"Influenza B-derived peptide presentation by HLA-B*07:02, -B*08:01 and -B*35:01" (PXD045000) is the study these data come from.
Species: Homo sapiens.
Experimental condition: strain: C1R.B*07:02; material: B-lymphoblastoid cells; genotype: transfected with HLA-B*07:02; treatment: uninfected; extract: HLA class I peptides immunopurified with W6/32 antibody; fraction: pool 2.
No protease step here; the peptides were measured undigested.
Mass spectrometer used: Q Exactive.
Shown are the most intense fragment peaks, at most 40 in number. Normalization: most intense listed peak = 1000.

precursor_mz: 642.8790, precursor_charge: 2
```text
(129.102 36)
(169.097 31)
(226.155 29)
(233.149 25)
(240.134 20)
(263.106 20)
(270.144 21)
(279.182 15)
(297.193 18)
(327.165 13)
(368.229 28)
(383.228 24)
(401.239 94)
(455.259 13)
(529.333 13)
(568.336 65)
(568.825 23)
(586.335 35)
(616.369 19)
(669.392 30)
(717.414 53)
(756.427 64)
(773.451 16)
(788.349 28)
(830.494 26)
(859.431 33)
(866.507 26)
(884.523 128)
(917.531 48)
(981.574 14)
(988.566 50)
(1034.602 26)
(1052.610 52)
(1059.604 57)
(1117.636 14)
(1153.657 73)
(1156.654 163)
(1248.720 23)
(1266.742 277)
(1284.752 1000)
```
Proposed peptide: KPAASITSKPATL (99%)
PTMs: none; Elemental formula: C57H101N15O18; Bonds covered: 12 of 12; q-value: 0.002; Stretches of unproven order: none
Fragment ions:
1284.752 parent
1156.654 y12
884.523 b9
401.239 y4
1153.657 b12
756.427 b8
1059.604 y11
717.414 y7
1052.610 b11
988.566 y10
917.531 y9
169.097 internal PA
669.392 b7
226.155 b2
368.229 b4
830.494 y8
1034.602 b11-18
866.507 b9-18
233.149 y2
383.228 y4-18
568.825 b12-17^2+
270.144 internal PAT
240.134 internal PAA
616.369 y6
297.193 b3
279.182 b3-18
981.574 b10
529.333 y5
327.165 internal PAAS
455.259 b5